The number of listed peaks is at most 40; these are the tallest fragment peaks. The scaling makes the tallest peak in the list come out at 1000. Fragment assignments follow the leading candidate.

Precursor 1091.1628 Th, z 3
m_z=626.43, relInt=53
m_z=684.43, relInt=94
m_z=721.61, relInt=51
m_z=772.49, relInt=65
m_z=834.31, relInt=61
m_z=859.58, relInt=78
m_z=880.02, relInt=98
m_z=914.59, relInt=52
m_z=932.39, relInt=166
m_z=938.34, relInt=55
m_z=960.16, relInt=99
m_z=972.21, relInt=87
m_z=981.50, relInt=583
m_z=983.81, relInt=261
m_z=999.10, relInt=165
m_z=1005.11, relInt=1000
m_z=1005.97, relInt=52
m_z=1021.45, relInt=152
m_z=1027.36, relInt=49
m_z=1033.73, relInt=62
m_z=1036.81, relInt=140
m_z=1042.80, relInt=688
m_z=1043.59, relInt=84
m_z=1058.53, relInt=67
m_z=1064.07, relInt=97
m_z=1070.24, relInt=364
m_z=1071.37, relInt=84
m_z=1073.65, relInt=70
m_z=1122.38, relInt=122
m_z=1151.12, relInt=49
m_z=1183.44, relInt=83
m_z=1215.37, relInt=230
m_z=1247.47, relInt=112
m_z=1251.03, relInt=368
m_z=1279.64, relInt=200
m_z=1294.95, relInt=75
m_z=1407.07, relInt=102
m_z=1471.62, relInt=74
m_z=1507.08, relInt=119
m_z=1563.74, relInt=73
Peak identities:
1005.11 → b27^3
1042.80 → b28^3
981.50 → b26^3
1251.03 → b21^2
1215.37 → b20^2
1122.38 → b18^2
1507.08 → b27^2
1247.47 → b9
1407.07 → b25^2
684.43 → b4
972.21 → y10
859.58 → b13^2
1294.95 → y25^2
1471.62 → b26^2
772.49 → y8
938.34 → b25^3
914.59 → b24^3
Best match: (tmt)-IEPDMM(ox)GVEHGFETASHEGEAGPSAEALQ (confidence 0.50); (tmt)-IEPDM(ox)MGVEHGFETASHEGEAGPSAEALQ (confidence 0.40)
Positional isomers that this scan does not fully resolve.
Protein match: Nucleus accumbens-associated protein 1 (NACC1, Q96RE7) | Species: Homo sapiens

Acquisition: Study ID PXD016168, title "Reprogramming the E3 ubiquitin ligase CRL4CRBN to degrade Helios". Sample species: Homo sapiens. The sample: run type: fraction series; strain: Jurkat; material: cells; health: T-cell acute lymphoblastic leukemia cell line; time: 4 hours; tmt channels: vehicle (DMSO) x3, ALV1 1 µM, ALV2 1 µM; fraction: 18. The proteins had been digested by trypsin. Mass spectrometer: Orbitrap Fusion Lumos. Fragmentation method: CID. MS2 resolution: low (0.5 m/z tolerance).